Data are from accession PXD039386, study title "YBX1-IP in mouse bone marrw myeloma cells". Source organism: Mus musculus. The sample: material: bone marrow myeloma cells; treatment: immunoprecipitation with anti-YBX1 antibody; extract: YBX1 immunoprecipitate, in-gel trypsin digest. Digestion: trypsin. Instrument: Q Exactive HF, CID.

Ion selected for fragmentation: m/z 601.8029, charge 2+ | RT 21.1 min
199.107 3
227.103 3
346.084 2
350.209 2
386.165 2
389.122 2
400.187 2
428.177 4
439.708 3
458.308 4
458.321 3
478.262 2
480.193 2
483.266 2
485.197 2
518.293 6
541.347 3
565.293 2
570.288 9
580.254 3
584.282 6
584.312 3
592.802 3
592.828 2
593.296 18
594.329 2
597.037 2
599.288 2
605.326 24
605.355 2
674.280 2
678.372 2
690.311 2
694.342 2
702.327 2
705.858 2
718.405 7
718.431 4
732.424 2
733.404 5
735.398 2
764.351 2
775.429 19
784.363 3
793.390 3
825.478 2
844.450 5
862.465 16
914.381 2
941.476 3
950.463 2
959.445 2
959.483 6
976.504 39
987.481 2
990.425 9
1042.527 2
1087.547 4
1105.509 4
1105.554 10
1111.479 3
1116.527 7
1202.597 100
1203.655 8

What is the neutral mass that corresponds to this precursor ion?
Using (m/z − 1.00728) × 2, the mass is 1201.591 Da.

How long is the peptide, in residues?
Its length is 11 residues.

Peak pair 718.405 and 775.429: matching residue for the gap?
Measured gap 57.024 versus residue mass 57.021: a match to glycine (G).

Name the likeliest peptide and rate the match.
- PENSGISTLER | 99%

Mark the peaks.
199.107,a2
227.103,b2
428.177,b4
485.197,b5
518.293,y4
592.802,precursor-H2O^2
593.296,precursor-NH3^2
605.326,y5
718.405,y6
775.429,y7
844.450,y8-H2O
862.465,y8
959.483,y9-NH3
976.504,y9
1087.547,y10-H2O
1105.554,y10
1202.597,precursor

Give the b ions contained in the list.
b2, b4 and b5.

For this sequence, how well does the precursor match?
The deviation from the calculated m/z of 601.8042 is -2.2 ppm.

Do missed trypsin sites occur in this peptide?
No site was missed.

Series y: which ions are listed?
y4, y5, y6, y7, y8, y9 and y10.